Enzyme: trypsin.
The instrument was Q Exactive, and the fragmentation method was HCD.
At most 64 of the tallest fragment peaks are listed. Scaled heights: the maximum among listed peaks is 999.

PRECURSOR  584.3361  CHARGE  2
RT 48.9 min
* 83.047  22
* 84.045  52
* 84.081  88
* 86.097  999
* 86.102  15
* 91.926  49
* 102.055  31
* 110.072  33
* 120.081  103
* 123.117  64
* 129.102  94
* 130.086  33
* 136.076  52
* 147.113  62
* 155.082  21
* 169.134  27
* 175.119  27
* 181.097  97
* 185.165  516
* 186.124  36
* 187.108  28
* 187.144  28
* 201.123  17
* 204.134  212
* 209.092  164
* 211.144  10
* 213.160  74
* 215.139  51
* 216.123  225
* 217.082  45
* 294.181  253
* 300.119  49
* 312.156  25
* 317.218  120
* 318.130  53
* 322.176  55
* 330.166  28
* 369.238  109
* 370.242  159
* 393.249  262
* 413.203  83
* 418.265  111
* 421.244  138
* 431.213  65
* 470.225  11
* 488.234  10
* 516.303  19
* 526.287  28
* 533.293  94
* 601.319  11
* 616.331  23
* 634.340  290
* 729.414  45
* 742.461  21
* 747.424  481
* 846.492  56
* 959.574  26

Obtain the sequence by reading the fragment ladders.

With a charge of 2+, the precursor at m/z 584.3361 amounts to 1166.658 Da as a neutral molecule.

From the C-terminus, the y series, with water plus one proton (19.018) as its origin:
y1 147.113: +128.095 = K
y2 204.134: +57.021 = G
y3 317.218: +113.084 = L/I
y4 418.265: +101.047 = T
y5 533.293: +115.028 = D
y6 634.340: +101.047 = T
y7 747.424: +113.084 = L/I
y8 846.492: +99.068 = V
y9 959.574: +113.082 = L/I
End of the y ladder to MH+: 208.09 = a gap, perhaps A + H

b ions: N-terminus first, starting mass one proton (1.007):
b2 209.092: +208.085 = a gap, perhaps A + H
b3 322.176: +113.084 = L/I
b4 421.244: +99.068 = V

That gives <208.085>LVLTDTLGK; these steps do not settle the rest. Any L could be I.

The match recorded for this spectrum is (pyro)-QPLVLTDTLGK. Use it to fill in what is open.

Gap 208.085 -> (pyro)-QP (208.085)
Peptide mass: 1166.655 Da (calculated).

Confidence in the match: 0.99
Assigned peaks:
  84.05 a1
  84.08 imm K-NH3
  86.10 imm L/I
  129.10 y1-H2O
  130.09 y1-NH3
  147.11 y1
  181.10 a2
  185.17 LV-CO internal
  186.12 y2-H2O
  187.11 y2-NH3
  187.14 LT-CO internal
  204.13 y2
  209.09 b2
  211.14 PL internal
  213.16 LV internal
  215.14 LT internal
  217.08 TD internal
  294.18 a3
  300.12 TDT-H2O internal
  312.16 LTD-H2O internal
  317.22 y3
  318.13 TDT internal
  322.18 b3
  330.17 LTD internal
  393.25 a4
  418.27 y4
  421.24 b4
  431.21 LTDT internal
  533.29 y5
  616.33 y6-H2O
  634.34 y6
  729.41 y7-H2O
  747.42 y7
  846.49 y8
  959.57 y9